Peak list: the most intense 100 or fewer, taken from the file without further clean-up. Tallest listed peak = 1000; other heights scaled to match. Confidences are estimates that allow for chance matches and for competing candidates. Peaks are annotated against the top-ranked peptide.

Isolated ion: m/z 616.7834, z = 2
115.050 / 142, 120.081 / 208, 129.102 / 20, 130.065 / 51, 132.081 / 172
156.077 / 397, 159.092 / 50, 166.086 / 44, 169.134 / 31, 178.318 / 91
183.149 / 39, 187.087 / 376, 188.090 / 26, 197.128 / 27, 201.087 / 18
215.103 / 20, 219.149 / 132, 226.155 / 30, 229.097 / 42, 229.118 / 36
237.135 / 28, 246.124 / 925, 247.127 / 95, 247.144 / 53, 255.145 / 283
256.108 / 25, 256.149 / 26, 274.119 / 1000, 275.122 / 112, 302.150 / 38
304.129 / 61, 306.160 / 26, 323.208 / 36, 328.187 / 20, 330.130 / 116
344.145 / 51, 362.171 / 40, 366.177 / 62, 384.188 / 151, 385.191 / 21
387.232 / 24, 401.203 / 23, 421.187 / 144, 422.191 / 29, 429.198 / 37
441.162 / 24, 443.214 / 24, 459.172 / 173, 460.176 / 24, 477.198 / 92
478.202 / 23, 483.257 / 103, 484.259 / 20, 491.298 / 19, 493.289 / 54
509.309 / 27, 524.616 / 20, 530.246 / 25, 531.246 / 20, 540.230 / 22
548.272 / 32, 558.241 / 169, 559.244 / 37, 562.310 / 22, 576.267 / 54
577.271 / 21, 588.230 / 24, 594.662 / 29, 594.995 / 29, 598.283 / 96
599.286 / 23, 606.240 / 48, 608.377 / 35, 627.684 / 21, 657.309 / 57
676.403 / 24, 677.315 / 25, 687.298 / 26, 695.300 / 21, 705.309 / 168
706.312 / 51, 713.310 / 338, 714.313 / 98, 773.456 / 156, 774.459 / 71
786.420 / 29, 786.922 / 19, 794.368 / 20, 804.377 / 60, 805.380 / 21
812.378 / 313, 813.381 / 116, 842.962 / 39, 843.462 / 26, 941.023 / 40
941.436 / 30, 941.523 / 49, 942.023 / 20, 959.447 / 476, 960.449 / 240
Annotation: b(2) = 274.12 | a(2) = 246.12 | y(8) = 959.45 | y(1) = 156.08 | y(6) = 713.31 | y(7) = 812.38 | y(2) = 255.15 | y(8) iso1 = 960.45 | Imm-F = 120.08 | DDVE internal = 459.17 | y(3) = 384.19 | b(3) = 421.19 | FV-CO internal = 219.15 | VDD internal = 330.13 | y(7) iso1 = 813.38 | b(2) iso1 = 275.12 | y(4) = 483.26 | y(6) iso1 = 714.31 | y(5) = 598.28 | a(2) iso1 = 247.13 | FVDD internal = 477.20 | y(3)-H2O = 366.18 | FV internal = 247.14 | DVE internal = 344.15 | Imm-W = 159.09 | FVD internal = 362.17 | VDDV internal = 429.20 | VE internal = 229.12 | y(8)-H2O = 941.44 | b(3) iso1 = 422.19 | y(2)-H2O = 237.14 | y(2) iso1 = 256.15 | b(2)-H2O = 256.11 | DVEV internal = 443.21 | DDVE internal iso1 = 460.18 | y(5) iso1 = 599.29 | FVDD internal iso1 = 478.20 | y(6)-H2O = 695.30 | y(3) iso1 = 385.19 | y(7)-H2O = 794.37 | y(4) iso1 = 484.26 | VEV internal = 328.19 | VD internal = 215.10
Suggested sequence: SWFVDDVEVH
Confidence: 99%
Modifications: none
Formula: C57H77N13O18
Calculated monoisotopic mass: 1231.5510 Da
Precursor mass error: +1.0 ppm
Matched intensity: 68%
Backbone bonds with an ion: 8 of 9
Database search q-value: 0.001
Termini: one end was not made by the enzyme
Order taken from the database: S1-W2

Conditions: The sample was sourced from Homo sapiens. Recorded for this sample: method: Orbitrap Fusion Lumos, chymotrypsin digest, EThcD. Enzyme: chymotrypsin. Peptide fragmentation: HCD.